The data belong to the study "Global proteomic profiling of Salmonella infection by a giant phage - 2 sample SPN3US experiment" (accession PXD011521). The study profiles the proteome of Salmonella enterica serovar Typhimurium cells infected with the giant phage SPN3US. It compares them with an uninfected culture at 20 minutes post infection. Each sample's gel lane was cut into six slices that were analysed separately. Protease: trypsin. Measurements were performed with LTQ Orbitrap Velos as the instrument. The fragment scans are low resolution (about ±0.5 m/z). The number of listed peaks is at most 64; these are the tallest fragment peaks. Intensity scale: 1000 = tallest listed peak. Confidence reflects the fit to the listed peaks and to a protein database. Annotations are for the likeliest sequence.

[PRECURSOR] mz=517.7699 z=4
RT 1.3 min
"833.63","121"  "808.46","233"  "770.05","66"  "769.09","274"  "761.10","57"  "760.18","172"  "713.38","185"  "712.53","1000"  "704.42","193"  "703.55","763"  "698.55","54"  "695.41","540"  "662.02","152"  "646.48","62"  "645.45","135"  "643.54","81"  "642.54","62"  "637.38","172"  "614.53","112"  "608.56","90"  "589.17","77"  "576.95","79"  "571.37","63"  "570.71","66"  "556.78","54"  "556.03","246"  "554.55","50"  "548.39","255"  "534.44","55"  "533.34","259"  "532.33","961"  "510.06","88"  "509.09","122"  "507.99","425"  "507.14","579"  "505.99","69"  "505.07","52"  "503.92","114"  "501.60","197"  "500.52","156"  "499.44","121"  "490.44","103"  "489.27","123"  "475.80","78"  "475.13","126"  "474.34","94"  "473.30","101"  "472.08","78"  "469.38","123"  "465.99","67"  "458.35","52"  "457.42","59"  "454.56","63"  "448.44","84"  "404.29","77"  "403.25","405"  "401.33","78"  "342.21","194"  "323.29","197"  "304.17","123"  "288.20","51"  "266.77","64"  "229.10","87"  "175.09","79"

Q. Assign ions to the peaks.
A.
| m/z | ion |
|---|---|
| 175.09 | y1 |
| 304.17 | y2 |
| 403.25 | y3 |
| 532.33 | y4 |
| 266.77 | y4^2 |
| 645.45 | y5 |
| 554.55 | y9^2 |
| 662.02 | b12^2 |
| 712.53 | b13^2 |
| 769.09 | b14^2 |
| 833.63 | b15^2 |
| 703.55 | b13-H2O^2 |
| 760.18 | b14-H2O^2 |
| 323.29 | b3-H2O or y5^2 |
| 404.29 | y3 isotope |
| 533.34 | y4 isotope |
| 646.48 | y5 isotope |

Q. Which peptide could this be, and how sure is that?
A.
1) INIIDTPGHVDFTIEVER (confident)

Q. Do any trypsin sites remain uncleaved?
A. No site was missed.

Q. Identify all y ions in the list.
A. y1, y2, y3, y4, y5 and y9.

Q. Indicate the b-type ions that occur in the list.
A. b12, b13, b14 and b15.

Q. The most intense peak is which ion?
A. The peak at m/z 712.53 comes from b13^2, that is, the first 13 residues (INIIDTPGHVDFT), charge 2+.